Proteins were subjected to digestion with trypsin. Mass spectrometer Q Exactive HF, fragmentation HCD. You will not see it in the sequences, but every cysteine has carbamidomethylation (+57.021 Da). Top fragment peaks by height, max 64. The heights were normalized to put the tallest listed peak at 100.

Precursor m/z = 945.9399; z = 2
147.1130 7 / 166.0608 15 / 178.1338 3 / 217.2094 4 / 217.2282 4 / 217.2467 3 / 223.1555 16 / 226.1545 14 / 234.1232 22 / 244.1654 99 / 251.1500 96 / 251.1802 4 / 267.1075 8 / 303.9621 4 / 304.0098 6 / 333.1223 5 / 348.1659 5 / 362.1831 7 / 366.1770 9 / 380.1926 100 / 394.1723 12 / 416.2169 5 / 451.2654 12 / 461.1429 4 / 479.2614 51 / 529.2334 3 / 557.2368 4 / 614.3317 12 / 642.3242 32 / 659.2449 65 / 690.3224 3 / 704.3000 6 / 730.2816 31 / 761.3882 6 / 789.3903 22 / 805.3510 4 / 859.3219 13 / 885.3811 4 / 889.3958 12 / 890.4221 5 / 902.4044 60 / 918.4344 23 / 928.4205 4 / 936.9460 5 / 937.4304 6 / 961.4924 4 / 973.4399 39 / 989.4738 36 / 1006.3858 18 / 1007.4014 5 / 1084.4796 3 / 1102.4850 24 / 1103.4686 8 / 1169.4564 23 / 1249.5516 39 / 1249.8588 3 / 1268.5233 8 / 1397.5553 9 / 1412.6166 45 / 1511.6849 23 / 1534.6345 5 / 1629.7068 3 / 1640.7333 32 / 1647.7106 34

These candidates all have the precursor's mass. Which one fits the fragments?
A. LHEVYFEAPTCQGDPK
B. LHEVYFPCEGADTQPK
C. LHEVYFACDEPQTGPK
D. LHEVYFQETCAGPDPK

A; LHEVYFEAPTCQGDPK. A count of matched b and y ions gives 21 for A, 14 for B, 14 for C and 14 for D.

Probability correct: 99%
Fragment ions: 147.1130 -> y1+, 223.1555 -> a2+, 226.1545 -> y2-H2O+, 244.1654 -> y2+, 251.1500 -> b2+, 267.1075 -> internal HE, 348.1659 -> internal HEV-H2O, 362.1831 -> b3-H2O+, 366.1770 -> internal HEV, 380.1926 -> b3+, 416.2169 -> y4+, 451.2654 -> a4+, 461.1429 -> internal CQGD, 479.2614 -> b4+, 614.3317 -> a5+, 642.3242 -> b5+, 659.2449 -> internal PTCQGD, 704.3000 -> y6+, 789.3903 -> b6+, 805.3510 -> y7+, 885.3811 -> y8-NH3+, 889.3958 -> y15++, 902.4044 -> y8+, 918.4344 -> b7+, 937.4304 -> p-NH3++, 973.4399 -> y9+, 989.4738 -> b8+, 1084.4796 -> y10-H2O+, 1102.4850 -> y10+, 1249.5516 -> y11+, 1412.6166 -> y12+, 1511.6849 -> y13+, 1629.7068 -> b14-H2O+, 1640.7333 -> y14+, 1647.7106 -> b14+